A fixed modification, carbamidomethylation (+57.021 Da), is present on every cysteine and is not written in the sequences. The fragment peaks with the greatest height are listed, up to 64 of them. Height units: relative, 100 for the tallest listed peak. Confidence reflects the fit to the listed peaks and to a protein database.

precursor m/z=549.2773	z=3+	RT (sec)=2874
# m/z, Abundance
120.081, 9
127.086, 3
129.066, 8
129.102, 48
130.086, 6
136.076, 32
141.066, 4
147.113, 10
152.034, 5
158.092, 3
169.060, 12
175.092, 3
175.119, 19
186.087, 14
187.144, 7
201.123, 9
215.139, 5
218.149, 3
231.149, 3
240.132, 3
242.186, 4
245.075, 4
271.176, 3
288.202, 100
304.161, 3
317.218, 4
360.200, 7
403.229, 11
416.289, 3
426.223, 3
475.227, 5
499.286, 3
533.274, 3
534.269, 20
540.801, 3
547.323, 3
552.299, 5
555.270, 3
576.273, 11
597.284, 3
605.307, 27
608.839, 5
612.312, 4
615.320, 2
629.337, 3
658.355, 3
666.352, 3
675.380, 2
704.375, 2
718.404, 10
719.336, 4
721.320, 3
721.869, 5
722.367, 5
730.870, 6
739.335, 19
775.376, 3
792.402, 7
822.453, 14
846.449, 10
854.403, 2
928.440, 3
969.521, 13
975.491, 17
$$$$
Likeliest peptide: GQEDLKEQLAMVER
Conf.: 99%
Modified residues: none; Chemical formula: C68H116N20O25S; Theoretical neutral mass: 1644.8141 Da; Matched intensity: 30%; Cleavages seen: 12 of 13; Measured neutral mass: 1644.810 Da; Residues whose order the peaks leave open: G1-Q2
Fragment matches: 175.119 is y1, 304.161 is y2, 403.229 is y3, 534.269 is y4, 605.307 is y5, 846.449 is y7, 975.491 is y8, 552.299 is y9²⁺, 608.839 is y10²⁺, 666.352 is y11²⁺, 730.870 is y12²⁺, 186.087 is b2, 928.440 is b8, 721.869 is y12-H2O²⁺, 169.060 is b2-NH3, 158.092 is a2, 499.286 is internal-LKEQ, 722.367 is y12-H2O²⁺ iso1

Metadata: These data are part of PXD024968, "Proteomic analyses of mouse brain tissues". The sample originates from Mus musculus. enzyme=trypsin. MS instrument: Q Exactive HF | fragmentation: HCD.